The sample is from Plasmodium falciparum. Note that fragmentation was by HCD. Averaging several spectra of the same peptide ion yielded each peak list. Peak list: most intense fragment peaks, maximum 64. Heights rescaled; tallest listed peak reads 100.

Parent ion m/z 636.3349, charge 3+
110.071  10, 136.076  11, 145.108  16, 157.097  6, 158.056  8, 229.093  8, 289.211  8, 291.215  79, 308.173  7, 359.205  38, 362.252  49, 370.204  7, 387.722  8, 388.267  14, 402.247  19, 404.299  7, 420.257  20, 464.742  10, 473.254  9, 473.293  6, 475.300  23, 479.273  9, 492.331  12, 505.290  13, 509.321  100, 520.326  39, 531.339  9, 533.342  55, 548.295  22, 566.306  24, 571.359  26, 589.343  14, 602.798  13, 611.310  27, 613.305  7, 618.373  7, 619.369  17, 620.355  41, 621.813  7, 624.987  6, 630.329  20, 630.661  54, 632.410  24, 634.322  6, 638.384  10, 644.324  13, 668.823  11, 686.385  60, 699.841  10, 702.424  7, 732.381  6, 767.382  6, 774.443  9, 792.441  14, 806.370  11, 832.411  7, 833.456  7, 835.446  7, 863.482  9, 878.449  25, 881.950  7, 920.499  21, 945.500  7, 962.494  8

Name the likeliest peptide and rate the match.
(itraq4)-VDLVDFEGNHQFAK(itraq4) [99%]

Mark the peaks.
imm H 110.071; intact tag 145.108; y_1 291.215; b_2 359.205; y_2 362.252; y_5^2+ 387.722; y_7-NH3^2+ 464.742; y_7^2+ 473.254; y_3 509.321; b_4 571.359; y_9-NH3^2+ 602.798; y_9^2+ 611.310; y_4-H2O 619.369; y_4-NH3 620.355; precursor-H2O^3+ 630.329; precursor-NH3^3+ 630.661; y_10^2+ 668.823; b_5 686.385; b_11^2+ 699.841; y_5 774.443; y_13^2+ 832.411; b_6 833.456; y_7 945.500; b_7 962.494